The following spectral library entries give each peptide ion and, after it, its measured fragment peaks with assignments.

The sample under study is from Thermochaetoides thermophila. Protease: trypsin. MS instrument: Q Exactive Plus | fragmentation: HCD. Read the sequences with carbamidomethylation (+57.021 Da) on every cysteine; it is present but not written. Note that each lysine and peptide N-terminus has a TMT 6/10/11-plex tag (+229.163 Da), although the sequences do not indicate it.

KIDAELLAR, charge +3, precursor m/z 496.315
112.087: 5 immonium R-NH3
114.066: 4
116.070: 4
158.092: 12 y1-NH3
173.469: 3
175.119: 53 y1
183.149: 5
228.170: 4
229.129: 11 y2-NH3
230.170: 22 tag ion
246.156: 3 y2
247.118: 3
248.180: 7
280.220: 14
294.217: 15 b1++
336.762: 11
342.214: 4 y3-NH3
350.759: 6 b2++
351.744: 5
359.239: 4 y3
371.192: 4
372.280: 3
376.275: 4
407.772: 7
408.272: 82 b3++
430.301: 3
433.296: 9
442.229: 6
443.791: 9 b4++
472.324: 18 y4
490.314: 8 parent-H2O+++
494.316: 15
507.811: 8
508.311: 91 b5++
548.324: 18
550.858: 14
564.354: 8
564.854: 83 b6++
601.366: 6 y5
605.876: 4
607.399: 5
620.896: 3
621.397: 35 b7++
629.390: 13
656.399: 6
656.913: 15 b8++
657.904: 10
658.409: 10
660.422: 5
661.420: 7
664.909: 29
665.408: 90
666.412: 91
666.913: 100
672.404: 50 y6
679.906: 3
680.410: 3
680.912: 4
787.432: 15 y7
900.515: 9 y8
1015.620: 3 b5
1172.682: 6
1176.704: 5
1178.701: 6
Probability: 99%

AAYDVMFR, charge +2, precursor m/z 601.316
104.053: 11 immonium M
110.071: 65
120.080: 32 immonium F
136.075: 27 immonium Y
158.092: 11 y1-NH3
159.091: 13
173.463: 14
173.473: 8
175.118: 54 y1
230.169: 86 tag ion
248.180: 73
273.211: 19 a1
301.206: 37 b1
305.160: 22 y2-NH3
306.659: 16
322.186: 8 y2
331.217: 16
365.238: 7
372.243: 11 b2
376.274: 65
414.290: 30
430.285: 15
447.311: 7
472.270: 8
473.328: 15
485.326: 8
489.358: 39
495.287: 9
513.313: 22
527.373: 9
532.364: 8
535.308: 8 b3
552.295: 67 y4
585.354: 8
593.319: 11
612.310: 10
640.835: 9
648.392: 8
650.334: 100 b4
686.407: 9
713.437: 17
722.361: 10
735.427: 9
743.438: 9
749.402: 51 b5
789.483: 11
814.465: 9
830.386: 9 y6
867.385: 8
880.442: 35 b6
901.423: 15 y7
972.453: 14
980.466: 10
1027.497: 7
1028.502: 7
1029.487: 7
1044.490: 34
1044.661: 10
1045.501: 46
1046.497: 62
1046.666: 9
1047.682: 15
1048.650: 22
1163.750: 8
Probability: 99%

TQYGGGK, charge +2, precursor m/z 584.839
112.728: 2
173.149: 8
173.464: 5
175.119: 4
175.156: 2
229.166: 3
230.169: 41 tag ion
248.180: 7
287.191: 4
303.222: 5 a1
331.217: 17 b1
372.215: 3
376.274: 5 y1
431.281: 3 a2
433.295: 5 y2
459.275: 18 b2
475.268: 2
490.318: 8 y3
510.799: 4
547.339: 27 y4
552.343: 2
552.822: 9
553.324: 90
558.292: 3
562.825: 10
575.834: 13 parent-H2O++
576.827: 5
577.304: 3
594.343: 9 a3
608.324: 6
622.338: 11 b3
648.343: 2
679.358: 5 b4
699.416: 4
704.360: 4
705.360: 4
710.402: 27 y5
725.395: 3
726.404: 4
736.383: 4 b5
742.421: 7
743.422: 8
792.395: 2
793.397: 2 b6
811.411: 9
821.435: 7 y6-NH3
838.461: 17 y6
849.421: 2
876.479: 3
921.499: 2
936.451: 2
939.508: 24
947.520: 4
948.514: 9
950.526: 4
993.533: 2
994.530: 4
996.537: 6
1010.544: 11
1011.546: 37
1012.547: 50
1013.554: 89
1014.554: 100
1016.543: 3
Probability: 99%